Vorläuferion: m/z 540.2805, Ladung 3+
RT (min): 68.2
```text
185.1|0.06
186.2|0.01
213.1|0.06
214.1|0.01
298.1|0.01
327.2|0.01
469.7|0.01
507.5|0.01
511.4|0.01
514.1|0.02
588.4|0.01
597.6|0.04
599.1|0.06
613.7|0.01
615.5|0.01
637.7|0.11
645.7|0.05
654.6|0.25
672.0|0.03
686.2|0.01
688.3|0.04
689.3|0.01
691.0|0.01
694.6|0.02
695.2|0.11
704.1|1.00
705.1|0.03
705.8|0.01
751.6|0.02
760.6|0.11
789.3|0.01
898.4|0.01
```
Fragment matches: 185.1 is a2+, 213.1 is b2+, 514.1 is y4-H2O+, 597.6 is y10++, 654.6 is y11++, 688.3 is y6+, 689.3 is y6+ 13C, 695.2 is y12-H2O++ or y12-NH3++, 704.1 is y12++, 760.6 is y13++, 789.3 is y7+
Plausible peptides:
1. VLVNIKYTGVC[+57.0215]HTD, 0.99
Modified residues: carbamidomethylation on C11
Elemental formula: C71H115N19O22S
Monoisotopic mass: 1617.8185 Da
Precursor mass error: +0.7 ppm
Intensity explained: 78%
Bond coverage: 6 of 13
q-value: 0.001
Precursor neutral mass: 1617.820 Da
Cleavage: one end was not made by the enzyme
Order not shown by the fragments: I5-Y7, G9-D14

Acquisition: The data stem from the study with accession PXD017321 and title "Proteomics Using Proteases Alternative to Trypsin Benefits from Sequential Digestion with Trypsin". Species sampled: Schizosaccharomyces pombe OY26. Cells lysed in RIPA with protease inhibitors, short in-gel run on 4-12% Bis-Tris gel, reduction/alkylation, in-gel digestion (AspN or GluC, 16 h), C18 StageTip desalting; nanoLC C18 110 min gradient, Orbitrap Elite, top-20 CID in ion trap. Conditions of this sample: strain: oy26; material: whole cell lysate; extract: in-gel digest with GluC. The peptides result from digestion with Glu-C. Data were collected with CID fragmentation on LTQ Orbitrap Elite. Fragments were measured at unit resolution, so match them within 0.5 m/z.